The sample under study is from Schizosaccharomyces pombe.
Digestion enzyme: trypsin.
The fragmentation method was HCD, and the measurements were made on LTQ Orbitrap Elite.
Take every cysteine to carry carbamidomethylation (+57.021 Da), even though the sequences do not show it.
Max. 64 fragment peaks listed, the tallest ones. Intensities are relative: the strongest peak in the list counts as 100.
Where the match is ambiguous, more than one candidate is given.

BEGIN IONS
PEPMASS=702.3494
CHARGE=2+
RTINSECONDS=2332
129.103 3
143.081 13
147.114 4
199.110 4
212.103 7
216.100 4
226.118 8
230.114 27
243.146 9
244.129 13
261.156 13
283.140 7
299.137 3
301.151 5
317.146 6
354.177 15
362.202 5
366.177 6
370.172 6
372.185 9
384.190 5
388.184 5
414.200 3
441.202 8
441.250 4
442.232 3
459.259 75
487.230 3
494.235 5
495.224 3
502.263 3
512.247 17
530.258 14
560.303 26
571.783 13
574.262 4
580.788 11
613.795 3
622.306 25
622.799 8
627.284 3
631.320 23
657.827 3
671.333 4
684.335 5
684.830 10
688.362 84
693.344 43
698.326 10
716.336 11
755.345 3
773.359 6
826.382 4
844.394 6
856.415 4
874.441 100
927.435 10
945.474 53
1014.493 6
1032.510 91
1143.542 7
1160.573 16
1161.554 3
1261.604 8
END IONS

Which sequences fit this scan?
- AATQSAWGATPTNK	secure, 99%

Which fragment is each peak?
147.114 (y1) | 261.156 (y2) | 362.202 (y3) | 459.259 (y4) | 560.303 (y5) | 688.362 (y7) | 874.441 (y8) | 945.474 (y9) | 1032.510 (y10) | 1160.573 (y11) | 580.788 (y11^2) | 143.081 (b2) | 244.129 (b3) | 372.185 (b4) | 530.258 (b6) | 716.336 (b7) | 773.359 (b8) | 844.394 (b9) | 1143.542 (b12) | 129.103 (y1-H2O) | 243.146 (y2-H2O) | 441.250 (y4-H2O) | 442.232 (y4-NH3) | 671.333 (y7-NH3) | 1014.493 (y10-H2O) | 571.783 (y11-H2O^2) | 622.306 (y12-H2O^2) | 622.799 (y12-NH3^2) | 657.827 (y13-H2O^2) | 226.118 (b3-H2O) | 354.177 (b4-H2O) | 512.247 (b6-H2O) | 698.326 (b7-H2O) | 755.345 (b8-H2O) | 826.382 (b9-H2O) | 927.435 (b10-H2O) | 502.263 (a6) | 693.344 (p-H2O^2) | 199.110 (internal TP) | 212.103 (internal TQ-H2O) | 230.114 (internal TQ) | 283.140 (internal ATQ-H2O) | 299.137 (internal TQS-H2O) | 301.151 (internal ATQ) | 317.146 (internal TQS) | 388.184 (internal ATQS) | 414.200 (internal TPTN)